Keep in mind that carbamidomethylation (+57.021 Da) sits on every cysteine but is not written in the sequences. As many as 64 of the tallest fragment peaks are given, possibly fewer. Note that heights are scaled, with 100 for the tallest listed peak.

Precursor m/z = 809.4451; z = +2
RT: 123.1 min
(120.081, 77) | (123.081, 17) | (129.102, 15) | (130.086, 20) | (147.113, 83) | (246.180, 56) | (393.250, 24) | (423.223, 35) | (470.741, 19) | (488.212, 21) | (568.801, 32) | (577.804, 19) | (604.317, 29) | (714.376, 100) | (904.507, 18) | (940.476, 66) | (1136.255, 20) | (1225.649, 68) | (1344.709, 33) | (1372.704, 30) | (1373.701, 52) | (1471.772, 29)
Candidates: {"SREDLLPELTAFVK": "99%"}
Molecular formula: C73H120N18O23 | Calculated monoisotopic mass: 1616.8774 Da | Explained intensity: 86% | Backbone bonds with an ion: 7 of 13 | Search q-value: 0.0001 | Observed mass: 1616.876 Da
Peak annotations:
147.113 y1
246.180 y2
393.250 y3
904.507 y8
488.212 b4
714.376 b6
940.476 b8
470.741 b8++
577.804 b10++
1225.649 b11
1372.704 b12
1471.772 b13
129.102 y1-H2O
130.086 y1-NH3
568.801 b10-H2O++
604.317 b11-H2O++
1344.709 a12
120.081 immonium F

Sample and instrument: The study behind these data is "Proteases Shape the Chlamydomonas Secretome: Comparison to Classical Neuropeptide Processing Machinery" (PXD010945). Organism: Chlamydomonas reinhardtii. Sample details: material: soluble secretome of mating gametes; extract: SDS-PAGE gel slice, tryptic digest. Protein digestion was performed with trypsin. The instrument was Orbitrap Fusion.